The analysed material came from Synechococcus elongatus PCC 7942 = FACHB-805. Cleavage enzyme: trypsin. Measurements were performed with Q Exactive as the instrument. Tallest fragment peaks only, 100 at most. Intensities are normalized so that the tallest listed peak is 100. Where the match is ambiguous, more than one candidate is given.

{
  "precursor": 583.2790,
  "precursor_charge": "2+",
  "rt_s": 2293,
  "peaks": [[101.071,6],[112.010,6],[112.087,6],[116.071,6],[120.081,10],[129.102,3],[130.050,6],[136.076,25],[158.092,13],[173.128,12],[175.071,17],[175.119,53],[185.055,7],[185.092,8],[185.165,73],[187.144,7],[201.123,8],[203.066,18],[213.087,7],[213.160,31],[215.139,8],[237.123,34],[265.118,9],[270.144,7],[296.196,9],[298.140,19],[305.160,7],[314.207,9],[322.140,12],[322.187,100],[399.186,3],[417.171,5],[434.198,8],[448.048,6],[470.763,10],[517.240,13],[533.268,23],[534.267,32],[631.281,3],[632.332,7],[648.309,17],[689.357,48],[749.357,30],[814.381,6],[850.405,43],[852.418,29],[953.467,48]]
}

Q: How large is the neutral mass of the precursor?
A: A neutral mass of 1164.543 Da follows from (m/z − 1.00728) × 2.

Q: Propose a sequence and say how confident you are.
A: DSLTTNPDFR
Confidence: 0.99
Alternatives: none close

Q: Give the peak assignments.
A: {"112.087": "immonium R-NH3", "120.081": "immonium F", "158.092": "y1-NH3", "173.128": "int. SL-CO", "175.071": "a2", "175.119": "y1", "185.055": "b2-H2O", "185.092": "int. PD-CO", "187.144": "int. LT-CO", "201.123": "int. SL", "203.066": "b2", "213.087": "int. PD", "215.139": "int. LT", "298.140": "b3-H2O", "305.160": "y2-NH3", "322.187": "y2", "399.186": "b4-H2O", "517.240": "y4-NH3", "534.267": "y4", "631.281": "y5-NH3", "648.309": "y5", "749.357": "y6", "850.405": "y7"}

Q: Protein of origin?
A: DUF3352 domain-containing protein (Synpcc7942_0614, Q31QM3), residues 476 to 485.

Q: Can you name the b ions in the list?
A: b2.

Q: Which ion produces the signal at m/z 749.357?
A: The ion y6 gives the peak at m/z 749.357; it corresponds to the last 6 residues (TNPDFR), charge 1+.

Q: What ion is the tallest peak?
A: m/z 322.187 corresponds to y2, i.e. the last 2 residues (FR), charge 1+.